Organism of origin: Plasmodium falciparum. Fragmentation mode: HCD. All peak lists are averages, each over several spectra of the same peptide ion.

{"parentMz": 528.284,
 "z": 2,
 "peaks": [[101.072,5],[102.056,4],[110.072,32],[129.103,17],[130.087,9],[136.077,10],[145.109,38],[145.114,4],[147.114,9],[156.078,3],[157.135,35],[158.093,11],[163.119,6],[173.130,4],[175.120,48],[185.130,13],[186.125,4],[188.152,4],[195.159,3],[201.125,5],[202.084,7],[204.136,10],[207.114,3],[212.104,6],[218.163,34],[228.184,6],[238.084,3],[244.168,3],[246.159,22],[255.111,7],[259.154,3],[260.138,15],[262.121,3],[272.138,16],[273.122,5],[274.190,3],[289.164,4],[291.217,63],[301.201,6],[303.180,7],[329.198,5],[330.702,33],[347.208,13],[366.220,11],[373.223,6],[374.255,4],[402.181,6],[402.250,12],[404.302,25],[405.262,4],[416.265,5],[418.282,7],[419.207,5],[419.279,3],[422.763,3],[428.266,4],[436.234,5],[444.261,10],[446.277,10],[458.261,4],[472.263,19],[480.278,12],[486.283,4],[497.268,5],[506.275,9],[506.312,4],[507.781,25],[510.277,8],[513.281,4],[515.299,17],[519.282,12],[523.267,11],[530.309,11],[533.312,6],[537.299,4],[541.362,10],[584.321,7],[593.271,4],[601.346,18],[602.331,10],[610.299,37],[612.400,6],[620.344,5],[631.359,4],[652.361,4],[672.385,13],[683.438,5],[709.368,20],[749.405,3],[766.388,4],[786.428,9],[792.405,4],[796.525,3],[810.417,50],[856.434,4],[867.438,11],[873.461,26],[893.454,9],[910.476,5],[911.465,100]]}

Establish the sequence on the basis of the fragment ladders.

The 2+ precursor at m/z 528.284 corresponds to a neutral mass of 1054.553 Da.

y ions, from the C-terminus, starting at water plus a proton (19.018):
y1 175.120: +156.102 = R
y2 289.164: +114.044 = N
y3 436.234: +147.070 = F
y4 523.267: +87.033 = S
y5 610.299: +87.032 = S
y6 709.368: +99.069 = V
y7 810.417: +101.049 = T
Between the last y ion and the whole peptide (MH+): 245.14 = T with the terminal +144.10

b ladder, starting at 1.007 for a proton, read from the N-terminus:
b1 246.159: +245.152 = T with the terminal +144.10
b2 347.208: +101.049 = T
b3 446.277: +99.069 = V
b4 533.312: +87.035 = S
b5 620.344: +87.032 = S
Remainder from the last b ion to MH+ minus water: 417.21 = a gap, left open

The matched peptide reads (+144.10)-TTVSSFNR and has a calculated mass of 1054.553 Da.

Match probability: 0.99
Matched peaks: y1 = 175.12, y2 = 289.16, y3 = 436.23, y4 = 523.27, y5 = 610.30, y6 = 709.37, y7 = 810.42, b1 = 246.16, b2 = 347.21, b3 = 446.28, b4 = 533.31, b5 = 620.34, y1-17 = 158.09, y2-17 = 272.14, y3-17 = 419.21, y5-17 = 593.27, y7-18 = 792.41, b2-18 = 329.20, b3-18 = 428.27, b4-18 = 515.30, b5-18 = 602.33, b6-18 = 749.41, a1 = 218.16, a3 = 418.28, prec-18(2+) = 519.28, intact tag = 145.11, a3+i = 419.28